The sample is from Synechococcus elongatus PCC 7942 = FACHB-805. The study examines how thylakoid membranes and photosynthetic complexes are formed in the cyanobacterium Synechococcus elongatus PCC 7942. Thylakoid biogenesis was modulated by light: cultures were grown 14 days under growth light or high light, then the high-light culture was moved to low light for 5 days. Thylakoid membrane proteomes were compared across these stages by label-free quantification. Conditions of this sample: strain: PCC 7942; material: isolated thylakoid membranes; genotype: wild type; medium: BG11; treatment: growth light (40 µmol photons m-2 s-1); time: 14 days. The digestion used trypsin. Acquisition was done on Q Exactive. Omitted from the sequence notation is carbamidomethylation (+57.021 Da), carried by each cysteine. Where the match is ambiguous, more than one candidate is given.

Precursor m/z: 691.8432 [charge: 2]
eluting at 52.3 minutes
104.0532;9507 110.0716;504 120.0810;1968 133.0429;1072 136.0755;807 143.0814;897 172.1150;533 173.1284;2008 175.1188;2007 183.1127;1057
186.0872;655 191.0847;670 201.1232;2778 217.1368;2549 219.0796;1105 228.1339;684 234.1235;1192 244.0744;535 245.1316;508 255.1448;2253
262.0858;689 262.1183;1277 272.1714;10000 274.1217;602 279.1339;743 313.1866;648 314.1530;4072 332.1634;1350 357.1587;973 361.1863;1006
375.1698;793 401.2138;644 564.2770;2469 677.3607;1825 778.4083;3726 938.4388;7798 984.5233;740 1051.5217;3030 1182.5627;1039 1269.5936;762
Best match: LSMICTIYEPR (confident, 99%)
Monoisotopic mass: 1381.6734 Da
Precursor error: -1.1 ppm
Share of listed intensity explained: 86%
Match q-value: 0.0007
Neutral mass: 1381.672 Da
Residues whose order the peaks leave open: none
Annotation:
272.1714 → y2
104.0532 → M immonium
938.4388 → y7
314.1530 → b3-H2O
778.4083 → y6
1051.5217 → y8
201.1232 → b2
217.1368 → int(MI-CO)
564.2770 → y4
255.1448 → y2-NH3
173.1284 → a2
175.1188 → y1
677.3607 → y5
332.1634 → b3
219.0796 → int(SM)
133.0429 → C(cam) immonium
183.1127 → b2-H2O
1182.5627 → y9
357.1587 → int(ICT-H2O)
136.0755 → Y immonium
375.1698 → int(ICT)
1269.5936 → y10
262.0858 → int(CT)
191.0847 → int(SM-CO)
401.2138 → y3
274.1217 → int(IC)
244.0744 → int(CT-H2O)
245.1316 → int(MI)